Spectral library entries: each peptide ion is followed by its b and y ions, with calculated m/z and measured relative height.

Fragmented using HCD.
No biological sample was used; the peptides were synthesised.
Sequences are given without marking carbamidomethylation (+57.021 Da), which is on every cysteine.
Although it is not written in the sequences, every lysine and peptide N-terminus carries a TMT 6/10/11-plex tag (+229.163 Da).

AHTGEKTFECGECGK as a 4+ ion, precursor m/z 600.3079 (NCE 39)
219.6367[8] = b2++
270.1606[8] = b3++
297.1676[15] = y3++
298.6713[5] = b4++
301.2073[13] = b1
361.5501[15] = b6+++
363.1926[10] = b5++
376.2757[37] = y1
395.2327[26] = b7+++
433.2972[100] = y2
438.2662[27] = b2
444.2555[7] = b8+++
487.2697[21] = b9+++
539.3139[4] = b3
540.6132[5] = b10+++
541.8216[18] = b6++
592.3454[18] = b7++
593.3278[73] = y3
596.3354[5] = b4
665.8796[17] = b8++
722.3704[12] = y4
725.3780[3] = b5
730.4009[27] = b9++
779.3919[15] = y5
810.4163[6] = b10++
838.9269[11] = b11++
903.4482[11] = b12++

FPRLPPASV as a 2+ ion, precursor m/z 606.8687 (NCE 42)
118.0863[9] = y1
205.1183[21] = y2
372.2419[5] = b4++
373.2082[25] = y4
377.2386[76] = b1
420.7683[15] = b5++
469.2947[22] = b6++
470.2609[100] = y5
504.8132[11] = b7++
548.3292[8] = b8++
583.3450[3] = y6
630.3925[20] = b3
739.4461[3] = y7
743.4766[2] = b4
836.4988[35] = y8

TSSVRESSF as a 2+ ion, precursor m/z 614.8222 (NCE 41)
166.0863[40] = y1
253.1183[26] = y2
331.2179[19] = b1
380.7294[27] = b5++
418.2499[21] = b2
445.2507[12] = b6++
488.7667[13] = b7++
505.2820[100] = b3
532.2827[24] = b8++
604.3503[66] = b4
625.2940[11] = y5
724.3624[10] = y6
811.3945[11] = y7
898.4265[34] = y8

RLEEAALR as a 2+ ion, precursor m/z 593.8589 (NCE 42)
175.1190[100] = y1
288.2030[5] = y2
359.2401[2] = y3
379.2239[14] = b4++
386.2713[13] = b1
414.7425[13] = b5++
430.2773[22] = y4
450.2610[22] = b6++
499.3554[2] = b2
559.3198[10] = y5
628.3979[6] = b3
688.3624[6] = y6
757.4406[10] = b4
801.4465[14] = y7
828.4777[8] = b5
899.5148[14] = b6
1012.5989[9] = b7

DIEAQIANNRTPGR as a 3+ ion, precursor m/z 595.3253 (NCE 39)
165.1002[1] = y3++
175.1190[55] = y1
232.1404[3] = y2
293.6746[4] = y5++
329.1932[49] = y3
345.1971[44] = b1
350.6961[7] = y6++
407.7176[3] = y7++
430.2408[24] = y4
443.2361[8] = y8++
458.2812[34] = b2
499.7781[7] = y9++
563.8074[7] = y10++
587.3238[100] = b3
599.3260[44] = y11++
658.3609[78] = b4
663.8473[20] = y12++
677.8674[20] = b10++
700.3849[2] = y6
720.3893[57] = y13++
728.3913[7] = b11++
786.4195[93] = b5
805.4284[26] = b13++
814.4278[75] = y7
885.4650[5] = y8
899.5035[11] = b6
970.5406[6] = b7
998.5490[2] = y9
1084.5836[2] = b8

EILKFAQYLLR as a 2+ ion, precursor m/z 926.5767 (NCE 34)
175.1190[100] = y1
288.2030[15] = y2
359.2128[83] = b1
401.2871[12] = y3
472.2969[54] = b2
545.3572[10] = b5++
564.3504[16] = y4
580.8758[22] = b6++
585.3809[34] = b3
634.3898[15] = y8++
644.9051[68] = b7++
690.9319[22] = y9++
692.4090[17] = y5
726.4368[99] = b8++
747.4739[72] = y10++
763.4461[29] = y6
782.9788[97] = b9++
839.5208[64] = b10++
910.5145[53] = y7
942.6389[44] = b4
1089.7073[20] = b5
1160.7444[20] = b6
1267.7725[47] = y8
1288.8030[24] = b7
1380.8564[52] = y9
1451.8662[27] = b8
1493.9406[48] = y10
1564.9503[27] = b9
1678.0344[57] = b10

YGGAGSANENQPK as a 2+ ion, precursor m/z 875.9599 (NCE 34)
376.2757[7] = y1
393.2336[19] = b1
450.2550[8] = b2
473.3285[100] = y2
507.2765[9] = b3
578.3136[12] = b4
601.3871[6] = y3
635.3350[7] = b5
715.4300[13] = y4
722.3671[9] = b6
793.4042[8] = b7
844.4726[4] = y5
907.4471[11] = b8
958.5155[7] = y6
1029.5526[4] = y7
1036.4897[14] = b9
1116.5847[3] = y8
1150.5326[16] = b10
1173.6061[7] = y9
1278.5912[30] = b11
1301.6647[3] = y11
1358.6862[10] = y12